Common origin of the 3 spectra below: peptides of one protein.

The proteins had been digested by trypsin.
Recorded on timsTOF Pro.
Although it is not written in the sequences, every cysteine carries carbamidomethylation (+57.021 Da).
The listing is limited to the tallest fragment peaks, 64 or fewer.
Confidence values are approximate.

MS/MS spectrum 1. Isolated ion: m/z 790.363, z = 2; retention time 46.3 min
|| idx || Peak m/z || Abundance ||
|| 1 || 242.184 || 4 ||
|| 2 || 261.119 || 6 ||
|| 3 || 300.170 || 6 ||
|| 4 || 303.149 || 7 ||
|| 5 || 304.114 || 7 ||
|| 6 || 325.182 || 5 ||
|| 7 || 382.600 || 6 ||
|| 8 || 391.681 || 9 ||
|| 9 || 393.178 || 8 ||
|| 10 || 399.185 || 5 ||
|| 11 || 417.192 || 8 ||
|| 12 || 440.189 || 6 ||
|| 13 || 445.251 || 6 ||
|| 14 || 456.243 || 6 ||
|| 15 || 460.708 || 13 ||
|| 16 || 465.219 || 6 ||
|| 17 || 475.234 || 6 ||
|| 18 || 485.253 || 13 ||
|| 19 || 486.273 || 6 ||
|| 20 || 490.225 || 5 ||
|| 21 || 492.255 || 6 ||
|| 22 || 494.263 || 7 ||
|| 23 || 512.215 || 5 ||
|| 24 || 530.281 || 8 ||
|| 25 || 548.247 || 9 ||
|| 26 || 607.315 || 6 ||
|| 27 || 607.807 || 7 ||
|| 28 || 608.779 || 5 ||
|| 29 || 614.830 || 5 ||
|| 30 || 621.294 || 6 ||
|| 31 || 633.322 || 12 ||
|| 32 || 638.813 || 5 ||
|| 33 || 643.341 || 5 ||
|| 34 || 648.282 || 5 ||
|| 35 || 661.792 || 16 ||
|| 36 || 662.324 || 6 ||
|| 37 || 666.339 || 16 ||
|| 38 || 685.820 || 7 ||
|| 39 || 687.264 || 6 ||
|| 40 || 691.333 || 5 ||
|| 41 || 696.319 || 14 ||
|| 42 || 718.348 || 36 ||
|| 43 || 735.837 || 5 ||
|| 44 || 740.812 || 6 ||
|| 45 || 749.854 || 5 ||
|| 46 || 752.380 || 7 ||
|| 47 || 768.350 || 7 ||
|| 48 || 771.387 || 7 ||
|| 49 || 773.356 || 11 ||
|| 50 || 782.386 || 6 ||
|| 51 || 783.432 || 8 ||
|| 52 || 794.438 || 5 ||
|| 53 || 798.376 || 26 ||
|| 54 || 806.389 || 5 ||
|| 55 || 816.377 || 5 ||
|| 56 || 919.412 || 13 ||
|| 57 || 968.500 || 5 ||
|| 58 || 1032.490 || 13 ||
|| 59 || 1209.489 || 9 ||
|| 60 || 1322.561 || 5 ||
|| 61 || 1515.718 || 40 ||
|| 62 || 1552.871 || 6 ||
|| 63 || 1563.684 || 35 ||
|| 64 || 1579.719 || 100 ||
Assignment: TSDLMLHPEFM[+15.9949]SR, confident, 99%
Fragment assignments:
  304.114 b3
  391.681 y6^2
  399.185 b4-H2O
  417.192 b4
  492.255 y4-CH4SO
  548.247 b5
  638.813 y10^2
  696.319 y11^2
  718.348 y6-CH4SO
  798.376 b7
  919.412 y7
  968.500 y8-CH4SO
  1032.490 y8
  1579.719 p

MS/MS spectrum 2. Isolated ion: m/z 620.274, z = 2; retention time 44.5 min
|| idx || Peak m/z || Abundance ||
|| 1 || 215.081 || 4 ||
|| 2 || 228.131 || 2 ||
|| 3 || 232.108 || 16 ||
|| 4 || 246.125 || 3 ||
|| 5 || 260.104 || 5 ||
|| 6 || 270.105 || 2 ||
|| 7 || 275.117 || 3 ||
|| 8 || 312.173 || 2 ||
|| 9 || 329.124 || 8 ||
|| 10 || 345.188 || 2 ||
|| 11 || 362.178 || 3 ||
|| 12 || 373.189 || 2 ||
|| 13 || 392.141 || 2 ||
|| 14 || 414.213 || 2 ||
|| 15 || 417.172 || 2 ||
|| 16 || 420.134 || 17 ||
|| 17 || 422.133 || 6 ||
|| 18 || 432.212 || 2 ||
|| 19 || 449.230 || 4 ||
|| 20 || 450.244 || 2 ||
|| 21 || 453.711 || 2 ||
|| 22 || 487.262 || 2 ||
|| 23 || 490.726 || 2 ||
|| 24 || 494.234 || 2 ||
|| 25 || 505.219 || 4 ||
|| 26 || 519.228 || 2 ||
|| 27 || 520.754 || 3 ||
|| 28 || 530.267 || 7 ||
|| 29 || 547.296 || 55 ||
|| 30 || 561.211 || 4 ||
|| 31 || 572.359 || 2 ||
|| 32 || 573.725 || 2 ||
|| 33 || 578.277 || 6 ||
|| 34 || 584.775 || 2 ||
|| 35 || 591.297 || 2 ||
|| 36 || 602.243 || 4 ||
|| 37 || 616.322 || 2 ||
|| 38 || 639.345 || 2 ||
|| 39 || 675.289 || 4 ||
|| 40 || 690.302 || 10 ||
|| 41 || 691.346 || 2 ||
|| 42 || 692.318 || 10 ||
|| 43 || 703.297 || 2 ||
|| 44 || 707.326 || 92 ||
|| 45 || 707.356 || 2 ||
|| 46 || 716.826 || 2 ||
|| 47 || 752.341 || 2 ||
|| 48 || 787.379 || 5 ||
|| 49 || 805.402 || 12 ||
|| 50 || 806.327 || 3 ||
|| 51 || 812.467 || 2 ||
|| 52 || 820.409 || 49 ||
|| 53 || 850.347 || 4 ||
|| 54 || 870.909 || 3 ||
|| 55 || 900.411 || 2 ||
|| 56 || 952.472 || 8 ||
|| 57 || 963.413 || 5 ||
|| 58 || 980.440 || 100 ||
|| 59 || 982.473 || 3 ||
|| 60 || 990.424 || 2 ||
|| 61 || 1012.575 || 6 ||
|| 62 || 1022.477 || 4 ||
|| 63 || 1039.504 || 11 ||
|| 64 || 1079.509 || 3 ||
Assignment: CVCICPAGFR, confident, 99%
Fragment assignments:
  232.108 a2
  260.104 b2
  329.124 int CPA
  362.178 y3-NH3
  373.189 int VCI
  392.141 a3
  420.134 b3
  450.244 y4
  490.726 y8^2
  530.267 y5-NH3
  547.296 y5
  690.302 y6-NH3
  707.326 y6
  820.409 y7
  963.413 y8-NH3
  980.440 y8
  1079.509 y9

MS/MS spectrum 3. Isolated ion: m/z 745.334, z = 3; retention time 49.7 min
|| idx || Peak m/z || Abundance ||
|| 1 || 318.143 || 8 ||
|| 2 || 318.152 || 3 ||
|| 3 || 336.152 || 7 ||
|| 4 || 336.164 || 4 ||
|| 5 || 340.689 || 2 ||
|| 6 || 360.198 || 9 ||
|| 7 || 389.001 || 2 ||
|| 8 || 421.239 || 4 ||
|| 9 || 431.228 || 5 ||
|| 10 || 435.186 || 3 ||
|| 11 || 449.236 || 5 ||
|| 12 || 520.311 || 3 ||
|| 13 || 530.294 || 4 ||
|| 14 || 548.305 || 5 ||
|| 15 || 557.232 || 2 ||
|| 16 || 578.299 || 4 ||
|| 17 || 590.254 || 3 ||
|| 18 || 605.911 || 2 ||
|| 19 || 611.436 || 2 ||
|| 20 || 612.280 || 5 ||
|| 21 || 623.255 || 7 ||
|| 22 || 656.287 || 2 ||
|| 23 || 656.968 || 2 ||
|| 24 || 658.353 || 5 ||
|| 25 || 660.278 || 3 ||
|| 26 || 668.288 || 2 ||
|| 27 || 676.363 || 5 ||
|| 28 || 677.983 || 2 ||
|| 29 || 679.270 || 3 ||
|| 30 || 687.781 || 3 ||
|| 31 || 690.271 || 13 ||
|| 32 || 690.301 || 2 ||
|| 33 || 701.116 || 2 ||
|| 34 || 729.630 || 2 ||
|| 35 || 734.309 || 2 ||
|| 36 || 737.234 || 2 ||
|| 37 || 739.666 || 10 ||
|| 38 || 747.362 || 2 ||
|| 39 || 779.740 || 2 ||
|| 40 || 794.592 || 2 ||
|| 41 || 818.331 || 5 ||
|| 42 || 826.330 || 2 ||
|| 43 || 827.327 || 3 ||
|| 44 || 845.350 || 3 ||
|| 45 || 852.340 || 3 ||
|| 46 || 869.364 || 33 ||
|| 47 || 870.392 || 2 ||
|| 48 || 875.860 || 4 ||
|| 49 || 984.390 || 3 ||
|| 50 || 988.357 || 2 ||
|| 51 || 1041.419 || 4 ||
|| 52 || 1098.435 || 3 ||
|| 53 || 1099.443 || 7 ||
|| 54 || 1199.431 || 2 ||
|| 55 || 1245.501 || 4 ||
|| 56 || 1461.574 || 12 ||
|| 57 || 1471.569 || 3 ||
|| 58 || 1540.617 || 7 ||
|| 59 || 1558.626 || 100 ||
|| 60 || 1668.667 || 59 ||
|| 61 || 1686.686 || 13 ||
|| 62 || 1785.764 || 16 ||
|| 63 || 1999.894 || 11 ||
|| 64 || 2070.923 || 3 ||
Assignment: YATLVQPSEFGGDPCHDQGR, confident, 99%
Fragment assignments:
  318.143 b3-H2O
  336.152 b3
  360.198 y3
  431.228 b4-H2O
  435.186 y7^2
  449.236 b4
  520.311 a5
  530.294 b5-H2O
  548.305 b5
  612.280 y5
  623.255 y11^2
  658.353 b6-H2O
  676.363 b6
  687.781 y12^2
  852.340 y7-NH3
  869.364 y7
  984.390 y8
  1041.419 y9
  1098.435 y10
  1245.501 y11
  1461.574 y13
  1540.617 y14-H2O
  1558.626 y14
  1668.667 y15-H2O
  1686.686 y15
  1785.764 y16
  1999.894 y18
  2070.923 y19

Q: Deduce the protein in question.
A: Complement component C8 beta chain (c8b, A0A6P6JSI2, Carassius auratus).

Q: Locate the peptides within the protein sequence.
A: YATLVQPSEFGGDPCHDQGR (65-84), TSDLMLHPEFMSR (290-302), CVCICPAGFR (502-511).

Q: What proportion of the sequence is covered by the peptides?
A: Coverage 8% (43/572 residues).